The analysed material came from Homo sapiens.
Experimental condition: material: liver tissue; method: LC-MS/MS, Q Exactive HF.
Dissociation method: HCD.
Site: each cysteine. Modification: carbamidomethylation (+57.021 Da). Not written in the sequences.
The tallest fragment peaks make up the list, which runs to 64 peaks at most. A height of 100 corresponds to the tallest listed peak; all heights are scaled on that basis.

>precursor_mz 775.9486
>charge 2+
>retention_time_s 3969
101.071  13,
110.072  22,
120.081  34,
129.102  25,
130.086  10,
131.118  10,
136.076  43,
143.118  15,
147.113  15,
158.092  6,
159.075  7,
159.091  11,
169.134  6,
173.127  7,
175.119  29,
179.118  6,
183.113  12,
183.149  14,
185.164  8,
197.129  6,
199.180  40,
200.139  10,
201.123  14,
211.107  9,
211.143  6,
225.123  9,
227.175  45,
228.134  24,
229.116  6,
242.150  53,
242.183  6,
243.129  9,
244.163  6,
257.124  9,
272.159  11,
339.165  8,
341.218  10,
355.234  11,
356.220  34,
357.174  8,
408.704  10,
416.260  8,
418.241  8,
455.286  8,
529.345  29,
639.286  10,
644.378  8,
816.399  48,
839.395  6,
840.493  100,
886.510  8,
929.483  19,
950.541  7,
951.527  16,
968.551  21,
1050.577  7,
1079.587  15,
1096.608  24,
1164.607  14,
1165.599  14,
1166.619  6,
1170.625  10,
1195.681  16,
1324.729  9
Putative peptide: LLEVQQPVDLGALR (99%)
Mods: none
Molecular formula: C69H119N19O21
Theoretical neutral mass: 1549.8828 Da
Mass error: -0.1 ppm
Share of listed intensity explained: 49%
Backbone bonds with an ion: 9 of 13
Protein: 5-oxoprolinase (OPLAH, O14841)
Position in protein: 160-173
Species: Homo sapiens
Observed mass: 1549.883 Da
Order taken from the database: P7-V8, G11-L13
Fragment annotation: 175.119 y1, 416.260 y4, 529.345 y5, 644.378 y6, 840.493 y8, 968.551 y9, 1096.608 y10, 1195.681 y11, 1324.729 y12, 227.175 b2, 356.220 b3, 455.286 b4, 158.092 y1-NH3, 950.541 y9-H2O, 951.527 y9-NH3, 1079.587 y10-NH3, 199.180 a2, 242.150 int. LGA, 339.165 int. EVQ-H2O, 355.234 int. LGAL, 357.174 int. EVQ, 101.071 immonium Q